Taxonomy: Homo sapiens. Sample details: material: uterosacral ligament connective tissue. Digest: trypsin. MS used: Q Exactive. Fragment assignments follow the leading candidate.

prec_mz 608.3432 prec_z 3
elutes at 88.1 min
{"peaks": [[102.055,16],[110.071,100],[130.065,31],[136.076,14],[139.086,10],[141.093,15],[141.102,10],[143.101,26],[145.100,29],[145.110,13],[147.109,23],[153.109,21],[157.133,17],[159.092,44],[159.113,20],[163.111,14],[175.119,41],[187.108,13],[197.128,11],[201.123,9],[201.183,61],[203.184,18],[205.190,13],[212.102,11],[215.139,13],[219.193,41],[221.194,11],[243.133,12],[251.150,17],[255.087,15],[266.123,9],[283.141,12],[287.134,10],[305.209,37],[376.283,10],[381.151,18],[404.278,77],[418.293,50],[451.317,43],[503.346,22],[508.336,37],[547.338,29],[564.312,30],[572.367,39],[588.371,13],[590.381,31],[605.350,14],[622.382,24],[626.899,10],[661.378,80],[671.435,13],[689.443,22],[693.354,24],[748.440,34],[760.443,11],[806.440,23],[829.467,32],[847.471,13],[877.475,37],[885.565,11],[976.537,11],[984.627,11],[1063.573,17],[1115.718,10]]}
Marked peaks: 175.119: y1 +R; 564.312: y4 +FLE; 693.354: y5 +E; 806.440: y6 +L; 877.475: y7 +A; 976.537: y8 +V; 1063.573: y9 +S; 418.293: b1 +(+304.21)-L; 547.338: b2 +E; 661.378: b3 +N; 760.443: b4 +V; 847.471: b5 +S; 287.134: y2-NH3; 829.467: b5-H2O; 102.055: imm. E; 305.209: intact tag
Peptide: (+304.21)-LENVSVALEFLER, 0.99
Mods: an iTRAQ 8-plex tag on the N-terminus
Error: -3.6 ppm
Explained intensity: 30%
Bond coverage: 10 of 12
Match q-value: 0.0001
Protein: Filamin-C (FLNC, Q14315)
Location: 97-109
Species: Homo sapiens
Order not fixed by the main ion series: F10-E12